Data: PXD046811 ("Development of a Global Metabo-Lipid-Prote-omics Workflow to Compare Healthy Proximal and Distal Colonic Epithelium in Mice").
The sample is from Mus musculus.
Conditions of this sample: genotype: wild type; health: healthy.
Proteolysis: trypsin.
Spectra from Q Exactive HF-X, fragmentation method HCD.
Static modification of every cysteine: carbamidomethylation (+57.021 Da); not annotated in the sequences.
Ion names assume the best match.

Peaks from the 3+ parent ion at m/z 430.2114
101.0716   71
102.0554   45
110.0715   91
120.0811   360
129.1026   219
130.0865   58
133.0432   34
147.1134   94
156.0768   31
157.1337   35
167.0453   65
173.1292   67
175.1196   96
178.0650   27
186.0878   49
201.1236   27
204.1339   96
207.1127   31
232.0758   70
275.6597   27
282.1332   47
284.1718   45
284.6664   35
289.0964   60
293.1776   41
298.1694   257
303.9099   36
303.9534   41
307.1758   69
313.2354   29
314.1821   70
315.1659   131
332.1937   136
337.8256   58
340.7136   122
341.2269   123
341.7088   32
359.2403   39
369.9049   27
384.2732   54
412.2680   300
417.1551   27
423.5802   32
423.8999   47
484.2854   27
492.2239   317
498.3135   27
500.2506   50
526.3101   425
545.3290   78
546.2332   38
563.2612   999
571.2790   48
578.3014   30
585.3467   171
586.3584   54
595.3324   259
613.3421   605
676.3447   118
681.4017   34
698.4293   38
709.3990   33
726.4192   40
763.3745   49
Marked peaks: y1 147.11; y5 545.33; y10(2+) 571.28; y1-H2O 129.10; y1-NH3 130.09; a2 207.11; imm Q 101.07; imm E 102.06; imm H 110.07; imm F 120.08
Call: FSEDQHPSTLK
P(correct): 0.90
Runners-up: nothing close
PTMs: none | Precursor mass error: +2.2 ppm | Matched intensity: 16% | Backbone bonds with an ion: 3 of 10 | From protein: Nesprin-2 (Syne2, Q6ZWQ0) | Species: Mus musculus | Residues the ladder does not order: S2-H6, P7-L10